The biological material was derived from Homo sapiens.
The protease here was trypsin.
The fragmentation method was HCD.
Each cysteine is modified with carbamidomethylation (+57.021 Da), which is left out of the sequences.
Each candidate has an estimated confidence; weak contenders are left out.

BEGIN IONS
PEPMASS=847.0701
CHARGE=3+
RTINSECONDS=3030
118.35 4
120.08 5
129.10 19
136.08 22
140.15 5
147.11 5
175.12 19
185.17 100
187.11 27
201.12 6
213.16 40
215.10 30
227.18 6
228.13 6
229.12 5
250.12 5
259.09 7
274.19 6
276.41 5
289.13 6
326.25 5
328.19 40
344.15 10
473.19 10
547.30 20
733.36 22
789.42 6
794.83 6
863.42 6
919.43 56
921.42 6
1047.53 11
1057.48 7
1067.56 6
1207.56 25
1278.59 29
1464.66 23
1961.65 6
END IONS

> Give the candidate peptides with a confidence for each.
LVDVEELNYWACKGEGEICVR 99%

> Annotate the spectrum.
136.08 Imm-Y, 175.12 y1, 185.17 a2, 187.11 int(VD-28), 201.12 int(VE-28), 213.16 b2, 215.10 int(VD), 228.13 int(LN), 229.12 int(VE), 259.09 int(EE), 274.19 y2, 289.13 int(CK), 328.19 b3, 344.15 int(DVE), 473.19 int(DVEE), 547.30 y4, 733.36 y6, 919.43 y8, 1047.53 y9, 1207.56 y10, 1278.59 y11, 1464.66 y12

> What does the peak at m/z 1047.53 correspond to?
Assignment for m/z 1047.53: y9, i.e. the last 9 residues (KGEGEICVR), charge 1+.

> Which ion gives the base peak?
m/z 185.17 is identified as a2, representing the first 2 residues (LV), charge 1+, minus CO.

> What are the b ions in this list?
b2 and b3.

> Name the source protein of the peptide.
Long-chain-fatty-acid--CoA ligase 6 (ACSL6, Q9UKU0), residues 491 to 511.